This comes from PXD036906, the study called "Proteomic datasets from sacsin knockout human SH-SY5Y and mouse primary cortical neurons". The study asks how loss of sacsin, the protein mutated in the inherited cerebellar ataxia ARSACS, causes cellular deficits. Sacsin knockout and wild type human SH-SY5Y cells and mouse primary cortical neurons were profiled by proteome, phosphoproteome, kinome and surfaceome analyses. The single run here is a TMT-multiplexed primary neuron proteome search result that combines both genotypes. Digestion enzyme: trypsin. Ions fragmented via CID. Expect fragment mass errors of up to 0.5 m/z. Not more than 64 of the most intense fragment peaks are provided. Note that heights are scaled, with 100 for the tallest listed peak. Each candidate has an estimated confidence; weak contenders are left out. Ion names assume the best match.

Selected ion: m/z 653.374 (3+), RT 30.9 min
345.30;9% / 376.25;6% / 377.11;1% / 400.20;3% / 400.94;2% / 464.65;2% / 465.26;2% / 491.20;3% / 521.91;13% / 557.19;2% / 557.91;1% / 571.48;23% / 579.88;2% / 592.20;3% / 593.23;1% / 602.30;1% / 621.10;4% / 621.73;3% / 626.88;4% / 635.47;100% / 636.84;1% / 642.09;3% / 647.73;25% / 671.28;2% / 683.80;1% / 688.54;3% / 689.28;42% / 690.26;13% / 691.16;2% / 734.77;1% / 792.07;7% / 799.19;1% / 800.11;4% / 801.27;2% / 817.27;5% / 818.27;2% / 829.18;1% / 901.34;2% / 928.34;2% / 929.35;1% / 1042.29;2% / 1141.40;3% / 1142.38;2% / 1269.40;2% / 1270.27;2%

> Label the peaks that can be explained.
376.25  y1 +K(+229.16)
491.20  y2 +D
592.20  y3 +T
689.28  y4 +P
345.30  y4^2
817.27  y5 +Q
521.91  b8^2
1141.40  b9 +V
571.48  b9^2
1269.40  b10 +Q
635.47  b10^2
792.07  b13^2 +PTD
377.11  y1+i
593.23  y3+i
690.26  y4+i
818.27  y5+i
1142.38  b9+i
1270.27  b10+i

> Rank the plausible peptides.
(+229.16)-RSEGAVVNVQPTDK(+229.16)
Chance of being right: 99%

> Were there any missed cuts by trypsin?
Yes: after R1 (1 in all).